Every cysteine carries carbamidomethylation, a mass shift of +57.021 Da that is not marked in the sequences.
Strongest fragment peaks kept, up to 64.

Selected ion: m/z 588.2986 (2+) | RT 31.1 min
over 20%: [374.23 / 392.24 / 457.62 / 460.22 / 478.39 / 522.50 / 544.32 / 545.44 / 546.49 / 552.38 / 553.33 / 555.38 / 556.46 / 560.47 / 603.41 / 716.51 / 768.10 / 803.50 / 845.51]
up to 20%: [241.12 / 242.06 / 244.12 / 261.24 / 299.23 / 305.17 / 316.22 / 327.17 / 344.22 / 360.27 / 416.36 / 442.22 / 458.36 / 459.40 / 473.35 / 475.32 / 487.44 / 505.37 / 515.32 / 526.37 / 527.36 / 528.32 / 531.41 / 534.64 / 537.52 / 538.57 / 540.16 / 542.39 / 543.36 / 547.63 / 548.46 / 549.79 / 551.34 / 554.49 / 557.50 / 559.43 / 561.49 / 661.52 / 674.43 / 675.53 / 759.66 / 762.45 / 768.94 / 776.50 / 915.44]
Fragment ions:
- y2 +NK, 261.24
- y3 +V, 360.27
- y6 +GSV, 603.41
- y7 +I, 716.51
- y8 +E, 845.51
- y9^2+ +Q, 487.44
- b4, 460.22
- b9, 915.44
- b4-H2O, 442.22
Best candidate: SDQEIGSVVNK [99%]
Calculated mass: 1174.5830 Da | Mass error: -0.3 ppm | Protein match: Probable phospholipid-transporting ATPase DNF3 (DNF3, Q12674) | Taxon: Saccharomyces cerevisiae | Measured neutral mass: 1174.583 Da | Order not shown by the fragments: S1-D2, G6-V8, N10-K11

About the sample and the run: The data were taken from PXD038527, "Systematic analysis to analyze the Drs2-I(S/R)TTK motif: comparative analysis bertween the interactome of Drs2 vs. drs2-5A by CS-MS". The biological source of the sample is Saccharomyces cerevisiae. Experimental condition: material: cells; treatment: DSSO crosslinking 2.5 mM; extract: GFP-Trap pull-down. Proteolytic enzyme: trypsin. Fragmentation by CID; spectra measured on LTQ Orbitrap Velos. Fragments were measured at unit resolution, so match them within 0.5 m/z.